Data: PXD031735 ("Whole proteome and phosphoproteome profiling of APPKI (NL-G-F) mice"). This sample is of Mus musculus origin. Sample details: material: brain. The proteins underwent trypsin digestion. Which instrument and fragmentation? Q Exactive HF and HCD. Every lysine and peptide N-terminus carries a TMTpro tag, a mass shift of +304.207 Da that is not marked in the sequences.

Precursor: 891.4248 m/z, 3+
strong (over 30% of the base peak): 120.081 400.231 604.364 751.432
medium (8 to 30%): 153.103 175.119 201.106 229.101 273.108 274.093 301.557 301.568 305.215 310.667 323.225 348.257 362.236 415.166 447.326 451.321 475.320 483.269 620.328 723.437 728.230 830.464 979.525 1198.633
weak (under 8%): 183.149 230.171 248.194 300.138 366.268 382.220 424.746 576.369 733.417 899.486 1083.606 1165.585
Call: GIEFPMADLDALS(ph)PIHT(ph)PQR - confident
PTMs: phosphorylation on S13 and phosphorylation on T17
Elemental formula: C106[13C]7H181N27[15N]2O39P2S
Calculated monoisotopic mass: 2671.2443 Da
Error: +3.1 ppm
Share of listed intensity explained: 69%
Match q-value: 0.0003
Species: Mus musculus
Measured neutral mass: 2671.253 Da
Ions assigned:
175.119,y1
400.231,y3
362.236,b1
475.320,b2
604.364,b3
751.432,b4
979.525,b6
1165.585,b8
382.220,y3-H2O
483.269,y4-H3PO4
620.328,y5-H3PO4
310.667,y5-H3PO4++
733.417,b4-H2O
447.326,a2
576.369,a3
723.437,a4
201.106,internal-PM-CO
229.101,internal-PM
300.138,internal-PMA
415.166,internal-PMAD
120.081,immonium F
305.215,tag ion